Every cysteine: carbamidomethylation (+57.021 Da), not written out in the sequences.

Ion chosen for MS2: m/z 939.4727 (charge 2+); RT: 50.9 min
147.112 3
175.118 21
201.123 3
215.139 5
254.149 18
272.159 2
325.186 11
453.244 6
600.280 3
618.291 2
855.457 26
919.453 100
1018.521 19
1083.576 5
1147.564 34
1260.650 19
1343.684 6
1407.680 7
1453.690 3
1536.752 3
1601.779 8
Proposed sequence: GLTAGAM[+15.9949]IEVPAASLM[+15.9949]ADK
Confidence in the match: 90%
Modifications: oxidation on M7 and oxidation on M16
Chemical formula: C79H136N20O28S2
Theoretical neutral mass: 1876.9274 Da
Mass error: +1.8 ppm
Matched intensity: 87%
Bonds covered: 7 of 18
Order not shown by the fragments: G1-T3, A4-A6, P11-D18
Peaks accounted for:
  147.112 y1
  919.453 y9
  1018.521 y10
  1147.564 y11
  1260.650 y12
  1407.680 y13
  272.159 b3
  618.291 b7
  855.457 y9-CH4SO
  1343.684 y13-CH4SO
  254.149 b3-H2O
  325.186 b4-H2O
  453.244 b6-H2O
  600.280 b7-H2O
  201.123 internal SL
  215.139 internal LT

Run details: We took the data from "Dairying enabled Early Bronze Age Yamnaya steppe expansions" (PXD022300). The sample: organism: Homo sapiens; material: dental calculus (ancient). Peptides were generated by digestion with trypsin. Which instrument? Q Exactive HF.